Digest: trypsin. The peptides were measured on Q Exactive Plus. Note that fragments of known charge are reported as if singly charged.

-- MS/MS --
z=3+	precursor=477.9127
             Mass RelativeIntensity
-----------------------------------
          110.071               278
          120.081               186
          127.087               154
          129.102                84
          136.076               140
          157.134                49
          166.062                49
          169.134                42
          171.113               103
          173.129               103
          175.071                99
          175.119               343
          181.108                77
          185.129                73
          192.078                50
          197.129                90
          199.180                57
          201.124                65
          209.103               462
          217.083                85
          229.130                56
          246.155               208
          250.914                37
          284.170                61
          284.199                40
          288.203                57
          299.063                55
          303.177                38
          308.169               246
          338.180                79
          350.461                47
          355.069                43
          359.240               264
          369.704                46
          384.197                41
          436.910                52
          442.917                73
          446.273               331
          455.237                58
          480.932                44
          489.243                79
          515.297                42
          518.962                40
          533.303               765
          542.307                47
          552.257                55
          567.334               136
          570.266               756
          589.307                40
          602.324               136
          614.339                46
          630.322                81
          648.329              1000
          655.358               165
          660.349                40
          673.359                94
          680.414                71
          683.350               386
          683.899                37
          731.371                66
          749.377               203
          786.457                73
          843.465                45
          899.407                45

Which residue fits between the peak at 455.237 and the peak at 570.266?
The gap comes to 115.029. The residue that fits is aspartate (D), residue mass 115.027.

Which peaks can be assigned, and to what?
175.119: y1 +R, 246.155: y2 +A, 359.240: y3 +L, 446.273: y4 +S, 533.303: y5 +S, 648.329: y6 +D, 749.377: y7 +T, 489.243: y9(2+) +DL, 209.103: b2 +AH, 308.169: b3 +V, 455.237: b4 +F, 570.266: b5 +D, 683.350: b6 +L, 229.130: y2-17, 515.297: y5-18, 630.322: y6-18, 731.371: y7-18, 552.257: b5-18, 181.108: a2, 655.358: a6, 157.134: int(LA-28), 173.129: int(SL-28), 175.071: int(SS), 185.129: int(LA), 201.124: int(SL), 217.083: int(TD), 110.071: immonium H, 120.081: immonium F

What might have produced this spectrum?
AHVFDLTDSSLAR
Confidence: 99%
Next best: n/a

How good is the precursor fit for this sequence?
By calculation the m/z is 477.9124, which means an error of +0.6 ppm.